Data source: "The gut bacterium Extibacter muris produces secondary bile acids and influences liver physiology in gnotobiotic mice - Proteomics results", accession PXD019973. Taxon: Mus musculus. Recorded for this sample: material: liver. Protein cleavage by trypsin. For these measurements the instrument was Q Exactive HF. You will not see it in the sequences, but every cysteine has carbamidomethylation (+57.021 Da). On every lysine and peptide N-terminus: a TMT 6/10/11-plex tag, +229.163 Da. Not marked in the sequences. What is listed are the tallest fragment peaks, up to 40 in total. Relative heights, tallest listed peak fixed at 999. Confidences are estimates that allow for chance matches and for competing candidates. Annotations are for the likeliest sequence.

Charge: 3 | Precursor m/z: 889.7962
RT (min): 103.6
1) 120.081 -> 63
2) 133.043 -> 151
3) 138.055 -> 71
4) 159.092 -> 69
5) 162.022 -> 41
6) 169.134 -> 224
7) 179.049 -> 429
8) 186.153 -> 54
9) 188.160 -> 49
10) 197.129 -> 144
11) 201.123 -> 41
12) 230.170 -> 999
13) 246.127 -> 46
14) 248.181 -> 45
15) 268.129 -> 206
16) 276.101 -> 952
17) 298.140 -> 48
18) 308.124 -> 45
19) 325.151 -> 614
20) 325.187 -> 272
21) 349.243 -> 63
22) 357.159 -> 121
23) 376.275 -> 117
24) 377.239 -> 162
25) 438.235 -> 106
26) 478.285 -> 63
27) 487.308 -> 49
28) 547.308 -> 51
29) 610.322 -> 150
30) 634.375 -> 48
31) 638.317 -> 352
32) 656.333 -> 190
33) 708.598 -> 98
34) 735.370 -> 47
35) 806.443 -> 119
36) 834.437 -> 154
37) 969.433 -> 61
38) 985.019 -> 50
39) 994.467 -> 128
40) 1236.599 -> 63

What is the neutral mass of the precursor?
2666.367 Da. Working: subtract the proton mass 1.00728 from the m/z, then multiply by 3.

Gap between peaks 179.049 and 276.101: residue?
gap=97.052; residue=proline (P); residue mass=97.053

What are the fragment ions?
| m/z | ion |
|---|---|
| 179.049 | y1 |
| 276.101 | y2 |
| 377.239 | b1 |
| 478.285 | b2 |
| 638.317 | b3 |
| 735.370 | b4 |
| 834.437 | b5 |
| 994.467 | b6 |
| 1236.599 | b8 |
| 985.019 | b12++ |
| 357.159 | y3-H2O |
| 349.243 | a1 |
| 610.322 | a3 |
| 806.443 | a5 |
| 325.187 | int PVQ |
| 634.375 | int FEK |
| 120.081 | imm F |
| 133.043 | imm C(cam) |
| 230.170 | cleaved tag |

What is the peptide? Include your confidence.
FTCPVCLEVFEKPVQVPC - 99%

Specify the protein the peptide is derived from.
E3 ubiquitin-protein ligase RNF114 (Rnf114, Q9ET26), residues 28 to 45.

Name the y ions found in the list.
y1 and y2.

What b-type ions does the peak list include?
b1, b2, b3, b4, b5, b6, b8 and b12.